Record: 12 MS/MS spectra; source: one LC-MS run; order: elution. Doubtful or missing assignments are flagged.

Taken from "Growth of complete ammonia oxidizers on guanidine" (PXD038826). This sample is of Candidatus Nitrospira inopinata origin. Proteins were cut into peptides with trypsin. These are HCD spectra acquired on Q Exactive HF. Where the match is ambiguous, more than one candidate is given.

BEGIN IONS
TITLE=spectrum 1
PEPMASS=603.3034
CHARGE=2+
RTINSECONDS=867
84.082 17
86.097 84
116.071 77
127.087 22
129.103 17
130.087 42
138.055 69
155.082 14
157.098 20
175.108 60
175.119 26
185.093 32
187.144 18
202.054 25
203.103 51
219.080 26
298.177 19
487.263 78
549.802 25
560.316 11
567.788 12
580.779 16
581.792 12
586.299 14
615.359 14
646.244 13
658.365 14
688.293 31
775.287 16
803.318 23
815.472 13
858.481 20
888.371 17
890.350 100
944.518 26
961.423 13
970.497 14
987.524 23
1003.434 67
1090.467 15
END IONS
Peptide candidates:
1) AM[Oxidation]ESLK[Carbamyl]PNTR, medium
Observed mass: 1204.592 Da
Annotation: 86.10: Imm-L/I, 155.08: b2-CH4SO, 175.12: y1, 219.08: b2, 487.26: y4, 567.79: y9^2+, 658.37: y5, 858.48: y7, 970.50: y8-NH3, 987.52: y8

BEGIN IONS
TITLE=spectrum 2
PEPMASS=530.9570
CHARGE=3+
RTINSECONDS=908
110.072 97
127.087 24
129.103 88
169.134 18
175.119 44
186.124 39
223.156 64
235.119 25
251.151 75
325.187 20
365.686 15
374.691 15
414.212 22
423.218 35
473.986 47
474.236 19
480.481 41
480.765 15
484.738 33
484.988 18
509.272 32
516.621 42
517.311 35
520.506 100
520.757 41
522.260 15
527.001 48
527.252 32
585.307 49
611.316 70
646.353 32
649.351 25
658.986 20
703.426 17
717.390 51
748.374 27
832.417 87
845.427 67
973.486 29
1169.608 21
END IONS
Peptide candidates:
1) HLK[Carbamyl]PVGAPHTATYR, medium
2) [Carbamyl]-HLKPVGAPHTATYR, very low
The site of the modification is ambiguous.
Species: Candidatus Nitrospira; Observed mass: 1589.849 Da
Annotation under the best match: 110.07: Imm-H, 175.12: y1, 223.16: a2, 251.15: b2, 325.19: int. PVGA, 365.69: y6-H2O^2+, 374.69: y6^2+, 414.21: y7-H2O^2+, 423.22: y7^2+, 585.31: y11^2+, 611.32: y5, 748.37: y6, 845.43: y7, 973.49: y9, 1169.61: y11

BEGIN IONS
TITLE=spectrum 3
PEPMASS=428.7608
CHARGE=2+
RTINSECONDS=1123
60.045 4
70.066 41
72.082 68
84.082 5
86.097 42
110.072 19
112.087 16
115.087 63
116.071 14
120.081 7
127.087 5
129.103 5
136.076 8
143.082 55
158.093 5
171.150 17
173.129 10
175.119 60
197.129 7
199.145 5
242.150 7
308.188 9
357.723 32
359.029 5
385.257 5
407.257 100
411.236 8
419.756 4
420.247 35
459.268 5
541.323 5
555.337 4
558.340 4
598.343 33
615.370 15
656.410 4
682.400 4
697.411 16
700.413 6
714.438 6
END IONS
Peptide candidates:
1) [Carbamyl]-VVGNIRR, fairly high
Elemental formula: C35H65N15O10; Monoisotopic mass: 855.5039 Da; Backbone bonds with an ion: 3 of 6; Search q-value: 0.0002; Species: Candidatus Nitrospira; Observed mass: 855.507 Da
Annotation: 72.08: Imm-V, 86.10: Imm-L/I, 112.09: Imm-R-NH3, 115.09: a1, 143.08: b1, 158.09: y1-NH3, 175.12: y1, 242.15: b2, 308.19: y5^2+, 357.72: y6^2+, 419.76: precursor-H2O^2+, 420.25: precursor-NH3^2+, 541.32: y4-NH3, 598.34: y5-NH3, 615.37: y5, 682.40: b6, 697.41: y6-NH3, 714.44: y6

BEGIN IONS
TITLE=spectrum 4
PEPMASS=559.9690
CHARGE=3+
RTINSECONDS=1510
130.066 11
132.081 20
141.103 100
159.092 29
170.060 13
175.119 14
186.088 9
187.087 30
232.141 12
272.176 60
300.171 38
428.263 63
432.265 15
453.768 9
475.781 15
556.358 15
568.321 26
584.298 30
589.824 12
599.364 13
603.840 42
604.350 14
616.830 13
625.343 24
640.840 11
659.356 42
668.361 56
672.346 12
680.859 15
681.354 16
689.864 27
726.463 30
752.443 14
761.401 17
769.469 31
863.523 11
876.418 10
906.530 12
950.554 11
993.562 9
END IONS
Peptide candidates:
1) [Carbamyl]-LWEAGQSHGIKPVGR, medium
2) LWEAGQSHGIK[Carbamyl]PVGR, very low
The site of the modification is ambiguous.
Observed mass: 1676.885 Da
Annotation under the best match: 159.09: Imm-W, 175.12: y1, 186.09: int. GQ, 232.14: y2, 428.26: y4, 432.27: y8^2+, 475.78: y9^2+, 556.36: y5, 568.32: y11^2+, 603.84: y12^2+, 659.36: y13-H2O^2+, 668.36: y13^2+, 726.46: y7, 761.40: y14^2+, 863.52: y8, 950.55: y9

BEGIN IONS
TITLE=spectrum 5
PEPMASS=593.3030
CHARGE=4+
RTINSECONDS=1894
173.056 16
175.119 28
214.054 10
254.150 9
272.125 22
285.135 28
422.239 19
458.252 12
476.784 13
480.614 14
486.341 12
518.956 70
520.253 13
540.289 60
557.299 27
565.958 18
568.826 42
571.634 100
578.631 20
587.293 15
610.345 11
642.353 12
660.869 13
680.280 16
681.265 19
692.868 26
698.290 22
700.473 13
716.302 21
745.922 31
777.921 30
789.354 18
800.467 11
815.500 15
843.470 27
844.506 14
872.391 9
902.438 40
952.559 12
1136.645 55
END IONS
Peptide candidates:
1) QHGYETVGITM[Oxidation]PSHDTIIVVR isolated at M+1, fairly high
Elemental formula: C103H165N29O33S; Monoisotopic mass: 2368.1845 Da; Backbone bonds with an ion: 10 of 20; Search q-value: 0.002; Species: Candidatus Nitrospira; Observed mass: 2369.183 Da (M+1 peak)
Annotation: 175.12: y1, 476.78: y8^2+, 486.34: y4, 568.83: y10^2+, 660.87: y12-CH4SO^2+, 692.87: y12^2+, 698.29: b6-H2O, 700.47: y6, 716.30: b6, 745.92: y14-CH4SO^2+, 777.92: y14^2+, 815.50: y7, 872.39: b8, 952.56: y8, 1136.65: y10

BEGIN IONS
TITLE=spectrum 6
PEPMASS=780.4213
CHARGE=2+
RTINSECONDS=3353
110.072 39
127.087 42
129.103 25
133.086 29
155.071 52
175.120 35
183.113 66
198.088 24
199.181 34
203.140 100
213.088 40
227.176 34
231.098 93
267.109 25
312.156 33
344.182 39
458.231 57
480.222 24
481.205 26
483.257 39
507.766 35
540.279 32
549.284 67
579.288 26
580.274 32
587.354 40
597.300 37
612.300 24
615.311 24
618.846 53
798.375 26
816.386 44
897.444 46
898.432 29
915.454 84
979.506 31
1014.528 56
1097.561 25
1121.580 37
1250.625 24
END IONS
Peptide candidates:
1) EGGK[Carbamyl]TVGSGVVTEILA, very low
Observed mass: 1558.828 Da
Annotation: 203.14: y2, 344.18: int. TEI, 458.23: b10^2+, 507.77: b11^2+, 549.28: b12-H2O^2+, 597.30: b6-H2O, 615.31: b6, 798.38: b9-H2O, 816.39: b9, 897.44: b10-H2O, 898.43: b10-NH3, 915.45: b10, 1014.53: b11, 1097.56: b12-H2O

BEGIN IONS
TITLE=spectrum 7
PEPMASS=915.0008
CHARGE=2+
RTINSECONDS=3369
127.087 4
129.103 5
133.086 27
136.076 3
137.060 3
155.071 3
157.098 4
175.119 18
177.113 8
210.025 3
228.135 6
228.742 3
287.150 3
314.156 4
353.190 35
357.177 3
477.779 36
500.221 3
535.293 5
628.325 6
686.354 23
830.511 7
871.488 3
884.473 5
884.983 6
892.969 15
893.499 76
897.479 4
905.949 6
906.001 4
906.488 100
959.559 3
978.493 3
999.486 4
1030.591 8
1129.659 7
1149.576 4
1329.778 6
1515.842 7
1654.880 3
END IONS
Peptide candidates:
1) [Carbamyl]-NRGETVVAETLTGGLLR, fairly high
Elemental formula: C76H133N25O27; Monoisotopic mass: 1827.9803 Da; Backbone bonds with an ion: 8 of 16; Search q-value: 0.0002; Species: Candidatus Nitrospira; Observed mass: 1827.987 Da
Annotation: 175.12: y1, 228.14: int. GGL, 314.16: b2, 500.22: b4, 686.35: b13^2+, 830.51: y8, 906.00: precursor-H2O^2+, 906.49: precursor-NH3^2+, 959.56: y9, 999.49: b9, 1030.59: y10, 1129.66: y11, 1329.78: y13, 1515.84: y15, 1654.88: b16

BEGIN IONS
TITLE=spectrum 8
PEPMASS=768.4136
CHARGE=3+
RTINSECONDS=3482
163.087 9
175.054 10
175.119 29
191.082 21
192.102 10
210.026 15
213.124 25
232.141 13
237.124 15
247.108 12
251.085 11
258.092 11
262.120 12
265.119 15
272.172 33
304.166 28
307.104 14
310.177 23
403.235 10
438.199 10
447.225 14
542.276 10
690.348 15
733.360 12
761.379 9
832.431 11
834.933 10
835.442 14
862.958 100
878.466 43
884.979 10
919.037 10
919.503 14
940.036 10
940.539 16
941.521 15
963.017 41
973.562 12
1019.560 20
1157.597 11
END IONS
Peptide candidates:
1) YTISLPSNRLPLWAAIESDR isolated at M+1, fairly high
Elemental formula: C104H164N28O31; Monoisotopic mass: 2301.2117 Da; Backbone bonds with an ion: 8 of 19; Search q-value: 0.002; Species: Candidatus Nitrospira; Observed mass: 2302.219 Da (M+1 peak)
Annotation: 175.12: y1, 237.12: a2, 247.11: b2-H2O, 265.12: b2, 447.23: b4-H2O, 690.35: y6, 761.38: y7, 862.96: y15^2+, 919.50: y16^2+, 963.02: y17^2+, 1019.56: y18^2+, 1157.60: y10

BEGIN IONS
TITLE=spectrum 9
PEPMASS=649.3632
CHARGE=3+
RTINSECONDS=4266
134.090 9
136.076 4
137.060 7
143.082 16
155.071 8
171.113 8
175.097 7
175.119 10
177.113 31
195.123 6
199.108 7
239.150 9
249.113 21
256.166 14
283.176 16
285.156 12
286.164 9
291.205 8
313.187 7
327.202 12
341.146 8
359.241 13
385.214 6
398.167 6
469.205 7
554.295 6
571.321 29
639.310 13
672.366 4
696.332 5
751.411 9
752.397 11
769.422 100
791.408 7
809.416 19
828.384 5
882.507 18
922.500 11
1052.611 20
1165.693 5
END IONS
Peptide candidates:
1) [Carbamyl]-VIGPGGEQLGILPTPDALR, fairly high
Elemental formula: C86H144N24O27; Monoisotopic mass: 1945.0633 Da; Backbone bonds with an ion: 11 of 18; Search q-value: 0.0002; Species: Candidatus Nitrospira; Observed mass: 1945.068 Da
Annotation: 143.08: b1, 171.11: int. IG, 175.12: y1, 199.11: int. PT, 256.17: b2, 286.16: y5^2+, 313.19: b3, 341.15: int. PGGE, 359.24: y3, 385.21: y7^2+, 469.21: int. PGGEQ, 554.30: y5-NH3, 571.32: y5, 672.37: y6, 751.41: y7-H2O, 752.40: y7-NH3, 769.42: y7, 882.51: y8, 1052.61: y10, 1165.69: y11

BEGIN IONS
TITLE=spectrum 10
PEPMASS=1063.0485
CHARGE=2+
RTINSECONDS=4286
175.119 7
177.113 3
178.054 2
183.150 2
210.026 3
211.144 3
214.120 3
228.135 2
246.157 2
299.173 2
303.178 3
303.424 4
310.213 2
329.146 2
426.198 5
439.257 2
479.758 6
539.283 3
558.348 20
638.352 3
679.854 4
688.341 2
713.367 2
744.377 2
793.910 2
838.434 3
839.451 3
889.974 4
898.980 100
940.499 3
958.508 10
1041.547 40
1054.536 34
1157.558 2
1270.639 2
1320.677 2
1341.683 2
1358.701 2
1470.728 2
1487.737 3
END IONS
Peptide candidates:
1) [Carbamyl]-AVDPLVEALTDEVGDVRQR, fairly high
Elemental formula: C89H149N27O33; Monoisotopic mass: 2124.0811 Da; Backbone bonds with an ion: 11 of 18; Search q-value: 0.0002; Species: Candidatus Nitrospira; Observed mass: 2124.082 Da
Annotation: 175.12: y1, 183.15: int. PL-CO, 211.14: int. PL, 214.12: b2, 303.18: y2, 310.21: int. PLV, 329.15: b3, 426.20: b4, 439.26: int. PLVE, 539.28: b5, 558.35: y4, 638.35: b6, 679.85: y12^2+, 713.37: y6-NH3, 744.38: y13^2+, 793.91: y14^2+, 838.43: b8, 889.97: y16-H2O^2+, 898.98: y16^2+, 940.50: y8-H2O, 958.51: y8, 1054.54: precursor-NH3^2+, 1157.56: y10-NH3, 1270.64: y11-NH3, 1341.68: y12-NH3, 1358.70: y12, 1470.73: y13-NH3, 1487.74: y13

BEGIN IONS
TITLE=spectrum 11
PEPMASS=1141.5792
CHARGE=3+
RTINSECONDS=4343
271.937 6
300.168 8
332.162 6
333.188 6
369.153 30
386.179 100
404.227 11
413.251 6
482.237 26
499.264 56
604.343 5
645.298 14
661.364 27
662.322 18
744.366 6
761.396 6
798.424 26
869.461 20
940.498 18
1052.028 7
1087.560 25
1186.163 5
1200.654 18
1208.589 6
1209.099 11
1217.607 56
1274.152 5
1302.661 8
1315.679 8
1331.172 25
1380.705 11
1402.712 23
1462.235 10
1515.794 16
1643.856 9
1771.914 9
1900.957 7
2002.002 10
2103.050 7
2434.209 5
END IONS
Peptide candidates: none found
Observed mass: 3421.716 Da

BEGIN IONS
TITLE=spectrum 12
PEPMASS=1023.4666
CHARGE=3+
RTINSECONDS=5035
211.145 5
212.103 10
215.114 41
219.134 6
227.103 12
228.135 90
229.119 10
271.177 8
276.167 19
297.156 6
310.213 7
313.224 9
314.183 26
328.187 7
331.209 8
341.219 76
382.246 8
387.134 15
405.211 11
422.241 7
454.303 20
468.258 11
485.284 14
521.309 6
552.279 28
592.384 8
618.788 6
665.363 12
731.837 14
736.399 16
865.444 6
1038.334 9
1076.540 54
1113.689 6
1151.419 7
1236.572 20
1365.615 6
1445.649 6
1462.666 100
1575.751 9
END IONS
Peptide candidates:
1) LLITDEC[Carbamidomethyl]ISC[Carbamidomethyl]GAC[Carbamidomethyl]LPEC[Carbamidomethyl]PNEAIFETR, fairly high
Elemental formula: C128H206N34O45S4; Monoisotopic mass: 3067.3759 Da; Backbone bonds with an ion: 11 of 25; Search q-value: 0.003; Species: Candidatus Nitrospira; Observed mass: 3067.378 Da; Termini: one end was not made by the enzyme
Annotation: 211.15: int. LP, 212.10: int. PN, 227.10: int. PE, 276.17: y2, 387.13: int. PEC[Carbamidomethyl], 405.21: y3, 552.28: y4, 618.79: y10^2+, 665.36: y5, 731.84: y12^2+, 736.40: y6, 865.44: y7, 1076.54: y9, 1236.57: y10, 1365.62: y11, 1445.65: y12-NH3, 1462.67: y12, 1575.75: y13